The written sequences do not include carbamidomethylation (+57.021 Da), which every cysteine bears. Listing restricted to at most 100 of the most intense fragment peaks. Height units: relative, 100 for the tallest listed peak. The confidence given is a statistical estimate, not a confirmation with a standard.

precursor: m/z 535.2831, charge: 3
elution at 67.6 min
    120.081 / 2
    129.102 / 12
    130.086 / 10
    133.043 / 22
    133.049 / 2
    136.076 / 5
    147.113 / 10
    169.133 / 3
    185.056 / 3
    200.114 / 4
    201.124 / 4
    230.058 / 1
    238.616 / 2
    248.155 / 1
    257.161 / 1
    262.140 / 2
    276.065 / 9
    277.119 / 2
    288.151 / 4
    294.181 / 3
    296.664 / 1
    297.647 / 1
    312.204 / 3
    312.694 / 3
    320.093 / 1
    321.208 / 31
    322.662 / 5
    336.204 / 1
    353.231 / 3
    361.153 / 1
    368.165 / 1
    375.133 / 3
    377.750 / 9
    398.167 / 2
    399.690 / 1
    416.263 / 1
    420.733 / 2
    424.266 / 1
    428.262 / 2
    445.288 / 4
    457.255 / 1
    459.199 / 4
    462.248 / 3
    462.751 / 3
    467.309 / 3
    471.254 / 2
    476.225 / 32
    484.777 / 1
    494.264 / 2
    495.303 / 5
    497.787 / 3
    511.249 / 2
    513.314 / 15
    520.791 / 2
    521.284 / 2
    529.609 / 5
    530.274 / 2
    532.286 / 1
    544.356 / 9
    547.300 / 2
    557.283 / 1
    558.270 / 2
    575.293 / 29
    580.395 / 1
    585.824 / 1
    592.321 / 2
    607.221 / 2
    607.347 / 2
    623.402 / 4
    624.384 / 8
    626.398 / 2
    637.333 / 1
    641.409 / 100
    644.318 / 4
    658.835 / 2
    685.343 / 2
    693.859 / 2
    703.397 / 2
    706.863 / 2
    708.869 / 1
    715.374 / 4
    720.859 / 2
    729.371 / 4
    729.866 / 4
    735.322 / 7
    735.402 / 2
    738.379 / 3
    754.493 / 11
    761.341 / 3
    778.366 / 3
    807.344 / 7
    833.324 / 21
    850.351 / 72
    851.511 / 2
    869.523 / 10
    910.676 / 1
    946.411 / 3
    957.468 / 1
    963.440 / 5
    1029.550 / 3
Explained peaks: 147.113 y1 | 445.288 y4 | 544.356 y5 | 641.409 y6 | 321.208 y6++ | 754.493 y7 | 377.750 y7++ | 869.523 y8 | 1029.550 y9 | 200.114 b1 | 476.225 b3 | 238.616 b3++ | 575.293 b4 | 288.151 b4++ | 735.322 b5 | 368.165 b5++ | 850.351 b6 | 963.440 b7 | 729.371 b12++ | 129.102 y1-H2O | 130.086 y1-NH3 | 201.124 y2-NH3 | 428.262 y4-NH3 | 624.384 y6-NH3 | 312.694 y6-NH3++ | 851.511 y8-H2O | 459.199 b3-NH3 | 557.283 b4-H2O | 558.270 b4-NH3 | 833.324 b6-NH3 | 946.411 b7-NH3 | 685.343 b11-NH3++ | 720.859 b12-NH3++ | 547.300 a4 | 529.609 parent-NH3+++ | 276.065 int. CD | 277.119 int. FE | 353.231 int. PVR | 375.133 int. VCD | 424.266 int. PVRA | 495.303 int. PVRAA | 120.081 immonium F | 133.043 immonium C(cam)
Peptide call: (carb)-RFEVCDLPVRAAK
Certainty: probable
Molecular formula: C69H114N22O20S | Theoretical neutral mass: 1602.8300 Da | Precursor error: -1.6 ppm | Explained intensity: 77% | Bond coverage: 9 of 12 | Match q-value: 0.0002 | Source protein: Coatomer subunit beta' (LOC113504086, A0A7E5WNS7) | Location: 52-64 | Stretches of unproven order: F2-E3, R10-A12

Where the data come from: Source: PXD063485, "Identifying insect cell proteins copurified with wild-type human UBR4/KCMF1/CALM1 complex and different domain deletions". The sample was obtained from Trichoplusia ni. Conditions of this sample: strain: High Five cells; material: purified recombinant human UBR4/KCMF1/CALM1 complex with copurified insect proteins; extract: HisTrap affinity and size-exclusion purification. Digested with trypsin. Fragment spectra were generated by HCD and measured on Orbitrap Exploris 480.